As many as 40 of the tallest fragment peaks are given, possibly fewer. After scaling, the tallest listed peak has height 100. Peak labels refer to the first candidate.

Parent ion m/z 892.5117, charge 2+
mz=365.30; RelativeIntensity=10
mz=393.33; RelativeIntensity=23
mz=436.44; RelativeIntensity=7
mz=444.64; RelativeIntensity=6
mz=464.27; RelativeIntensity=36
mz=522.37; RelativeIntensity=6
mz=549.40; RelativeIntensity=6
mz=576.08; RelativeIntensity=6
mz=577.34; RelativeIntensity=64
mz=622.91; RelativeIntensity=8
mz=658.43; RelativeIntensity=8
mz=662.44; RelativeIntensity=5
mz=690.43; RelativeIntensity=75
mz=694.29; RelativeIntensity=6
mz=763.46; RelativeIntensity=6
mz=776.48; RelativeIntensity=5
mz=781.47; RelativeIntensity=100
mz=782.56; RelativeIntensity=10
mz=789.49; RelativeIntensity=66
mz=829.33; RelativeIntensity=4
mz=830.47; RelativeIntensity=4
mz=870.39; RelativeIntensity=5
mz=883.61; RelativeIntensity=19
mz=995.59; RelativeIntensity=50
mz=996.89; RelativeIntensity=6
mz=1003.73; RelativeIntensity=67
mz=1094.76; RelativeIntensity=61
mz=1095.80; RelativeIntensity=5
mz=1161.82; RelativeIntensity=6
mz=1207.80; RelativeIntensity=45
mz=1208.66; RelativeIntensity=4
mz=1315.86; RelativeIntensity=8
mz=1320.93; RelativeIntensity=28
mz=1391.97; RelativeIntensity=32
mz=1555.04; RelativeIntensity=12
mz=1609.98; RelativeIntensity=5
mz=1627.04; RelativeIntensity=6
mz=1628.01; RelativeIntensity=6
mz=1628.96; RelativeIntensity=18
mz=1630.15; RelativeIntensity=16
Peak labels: 522.37 (y4), 694.29 (y6), 781.47 (y7), 995.59 (y9), 1094.76 (y10), 1207.80 (y11), 1320.93 (y12), 1391.97 (y13), 393.33 (b1), 464.27 (b2), 577.34 (b3), 690.43 (b4), 789.49 (b5), 1003.73 (b7), 1161.82 (b9), 1609.98 (b13), 763.46 (y7-H2O), 1315.86 (b11-H2O), 365.30 (a1), 436.44 (a2), 549.40 (a3), 662.44 (a4), 883.61 (parent-H2O^2+), 782.56 (y7 iso1), 1095.80 (y10 iso1), 1208.66 (y11 iso1)
Sequence: [+229.1629]-YALLVVDSATALYR [very strong, 99%]
Calculated mass: 1783.0083 Da
Mass error: +0.3 ppm
Bond coverage: 10 of 13
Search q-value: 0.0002
Protein: DNA repair protein RAD51 homolog (PAPYR_4332, A0ABQ8UNL1)
Protein positions: 252-265
Precursor neutral mass: 1783.009 Da
Residues whose order the peaks leave open: V6-D7, A11-Y13

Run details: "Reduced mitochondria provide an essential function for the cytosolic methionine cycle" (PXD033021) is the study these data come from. The specimen is from Paratrimastix pyriformis. Sample conditions: material: cells; tmt channels: differential centrifugation subcellular fractions (LOPIT). Digestion was done with trypsin. Measured on Orbitrap Fusion (CID). Low-resolution MS/MS; allow 0.5 m/z on fragment masses.